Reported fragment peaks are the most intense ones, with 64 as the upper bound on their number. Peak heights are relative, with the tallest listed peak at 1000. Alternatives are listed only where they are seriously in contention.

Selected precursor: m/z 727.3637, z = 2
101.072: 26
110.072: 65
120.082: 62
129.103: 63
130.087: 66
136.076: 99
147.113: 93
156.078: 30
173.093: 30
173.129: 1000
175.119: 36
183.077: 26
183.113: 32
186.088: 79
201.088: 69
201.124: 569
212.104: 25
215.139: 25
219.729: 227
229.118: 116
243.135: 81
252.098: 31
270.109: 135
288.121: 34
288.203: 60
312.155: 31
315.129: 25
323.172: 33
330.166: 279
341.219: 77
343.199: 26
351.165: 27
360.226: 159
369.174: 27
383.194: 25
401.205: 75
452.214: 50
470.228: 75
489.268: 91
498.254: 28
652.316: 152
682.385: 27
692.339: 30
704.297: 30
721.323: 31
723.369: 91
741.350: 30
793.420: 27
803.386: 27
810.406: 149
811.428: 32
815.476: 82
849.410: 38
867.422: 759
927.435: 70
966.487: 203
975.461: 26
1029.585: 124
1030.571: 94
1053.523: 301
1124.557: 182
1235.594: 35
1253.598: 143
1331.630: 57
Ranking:
* SIEASVGSAYENVK - secure
Chemical formula: C62H100N16O24
Calculated mass: 1452.7096 Da
Share of listed intensity explained: 73%
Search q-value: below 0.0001
Precursor neutral mass: 1452.713 Da
Residues the ladder does not order: S1-I2, A9-Y10, N12-V13
Identified fragments:
| m/z | ion |
|---|---|
| 147.113 | y1 +K |
| 360.226 | y3 +NV |
| 489.268 | y4 +E |
| 723.369 | y6 +AY |
| 810.406 | y7 +S |
| 867.422 | y8 +G |
| 966.487 | y9 +V |
| 1053.523 | y10 +S |
| 1124.557 | y11 +A |
| 1253.598 | y12 +E |
| 201.124 | b2 +SI |
| 330.166 | b3 +E |
| 401.205 | b4 +A |
| 129.103 | y1-H2O |
| 130.087 | y1-NH3 |
| 343.199 | y3-NH3 |
| 849.410 | y8-H2O |
| 1235.594 | y12-H2O |
| 183.113 | b2-H2O |
| 312.155 | b3-H2O |
| 383.194 | b4-H2O |
| 470.228 | b5-H2O |
| 173.129 | a2 |
| 173.093 | int. EA-CO |
| 183.077 | int. EA-H2O |
| 201.088 | int. EA |
| 215.139 | int. IE-CO |
| 243.135 | int. IE |
| 270.109 | int. EAS-H2O |
| 288.121 | int. EAS |
| 136.076 | imm. Y |

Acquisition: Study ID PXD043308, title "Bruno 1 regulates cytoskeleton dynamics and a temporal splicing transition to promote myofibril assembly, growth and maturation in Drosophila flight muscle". Taxon: Drosophila melanogaster. Experimental condition: material: flight muscle. Protein digestion was performed with trypsin. The spectra come from Q Exactive HF, and fragmentation was by HCD.